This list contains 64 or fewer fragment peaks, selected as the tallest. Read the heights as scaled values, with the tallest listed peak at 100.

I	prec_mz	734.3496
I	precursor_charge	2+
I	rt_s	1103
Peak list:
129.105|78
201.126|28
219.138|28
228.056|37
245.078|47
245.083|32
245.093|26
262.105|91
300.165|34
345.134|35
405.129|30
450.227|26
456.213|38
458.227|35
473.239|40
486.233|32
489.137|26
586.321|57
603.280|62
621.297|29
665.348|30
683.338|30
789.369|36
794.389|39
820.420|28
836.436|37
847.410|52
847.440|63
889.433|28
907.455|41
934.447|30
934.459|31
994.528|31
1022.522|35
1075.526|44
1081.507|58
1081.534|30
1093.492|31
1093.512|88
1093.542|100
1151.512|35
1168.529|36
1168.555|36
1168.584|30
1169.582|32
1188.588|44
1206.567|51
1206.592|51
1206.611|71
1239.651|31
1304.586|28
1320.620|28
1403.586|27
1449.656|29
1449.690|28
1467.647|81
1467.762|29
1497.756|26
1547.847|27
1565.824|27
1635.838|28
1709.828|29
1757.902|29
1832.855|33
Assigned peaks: 262.105 y2 | 1093.512 b10 | 603.280 b6-H2O | 1081.507 y9 | 847.410 y7 | 1206.592 b11 | 245.078 y2-NH3 | 1188.588 b11-H2O | 1075.526 b10-H2O | 473.239 int KSQE | 456.213 b5-H2O | 836.436 b8 | 1168.555 y10 | 458.227 int SQEL | 1151.512 y10-NH3 | 300.165 b3 | 486.233 y4-H2O | 621.297 b6 | 1320.620 b12
Interpretation: ADLSSFKSQELNE (almost certain)
Modifications: none | Elemental formula: C62H98N16O25 | Precursor mass error: -2.9 ppm | Bonds covered: 7 of 12 | Protein match: Low affinity immunoglobulin epsilon Fc receptor (FCER2, P06734) | Residues: 118-130 | Taxon: Homo sapiens | Order taken from the database: A1-L3, S5-F6, K7-S8, Q9-E10

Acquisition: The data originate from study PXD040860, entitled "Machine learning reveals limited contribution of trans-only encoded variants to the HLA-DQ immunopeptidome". The sample analysed here came from Homo sapiens. Experimental condition: run type: fraction series; strain: IHW09100; material: HLA-homozygous B lymphoblastoid cells; medium: RPMI with 15% fetal bovine serum and sodium pyruvate; extract: HLA-DQ-bound peptides (SPVL3 antibody affinity eluate); fraction: RP-HPLC fraction 19. Note that the peptides were measured with no protease digestion. The data come from TripleTOF 5600.